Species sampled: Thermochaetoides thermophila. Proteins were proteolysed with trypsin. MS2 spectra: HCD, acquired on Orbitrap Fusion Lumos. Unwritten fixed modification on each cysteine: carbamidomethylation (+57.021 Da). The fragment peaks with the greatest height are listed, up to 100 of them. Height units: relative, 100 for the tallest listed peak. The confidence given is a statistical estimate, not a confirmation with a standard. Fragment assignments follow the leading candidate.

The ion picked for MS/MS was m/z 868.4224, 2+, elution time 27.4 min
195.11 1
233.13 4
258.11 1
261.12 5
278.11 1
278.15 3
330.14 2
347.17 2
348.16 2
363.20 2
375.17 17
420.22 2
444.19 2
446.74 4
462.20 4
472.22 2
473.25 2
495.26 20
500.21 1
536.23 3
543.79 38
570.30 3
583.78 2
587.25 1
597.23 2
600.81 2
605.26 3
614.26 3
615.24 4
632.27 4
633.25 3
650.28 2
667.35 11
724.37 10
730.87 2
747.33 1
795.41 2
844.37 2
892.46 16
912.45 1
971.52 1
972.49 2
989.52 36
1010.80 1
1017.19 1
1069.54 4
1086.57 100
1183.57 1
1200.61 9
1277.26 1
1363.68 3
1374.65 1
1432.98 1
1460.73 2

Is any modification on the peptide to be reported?
No.

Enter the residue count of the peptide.
17 residues long.

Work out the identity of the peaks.
473.25 [y4]; 570.30 [y5]; 667.35 [y6]; 724.37 [y7]; 795.41 [y8]; 892.46 [y9]; 446.74 [y9²⁺]; 989.52 [y10]; 495.26 [y10²⁺]; 1086.57 [y11]; 543.79 [y11²⁺]; 1200.61 [y12]; 600.81 [y12²⁺]; 1363.68 [y13]; 1460.73 [y14]; 730.87 [y14²⁺]; 536.23 [b5]; 650.28 [b6]; 747.33 [b7]; 972.49 [y10-NH3]; 1069.54 [y11-NH3]; 258.11 [b3-H2O]; 632.27 [b6-H2O]; 633.25 [b6-NH3]; 195.11 [internal PP]; 233.13 [internal PY-CO]; 261.12 [internal PY]; 278.11 [internal YN]; 330.14 [internal SPY-H2O]; 348.16 [internal SPY]; 363.20 [internal PPPA]; 375.17 [internal PYN]; 420.22 [internal PPPAG]; 462.20 [internal SPYN]; 472.22 [internal PYNP]

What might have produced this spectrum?
TSSPYNPPPAGPPPSNR
Assignment confidence: very strong

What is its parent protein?
Protein transport protein SEC31 (CTHT_0002660, G0RZE3, Chaetomium thermophilum), residues 1020 to 1036.

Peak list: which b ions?
b5, b6 and b7.

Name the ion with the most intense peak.
The ion y11 accounts for m/z 1086.57: the last 11 residues (PPPAGPPPSNR), charge 1+.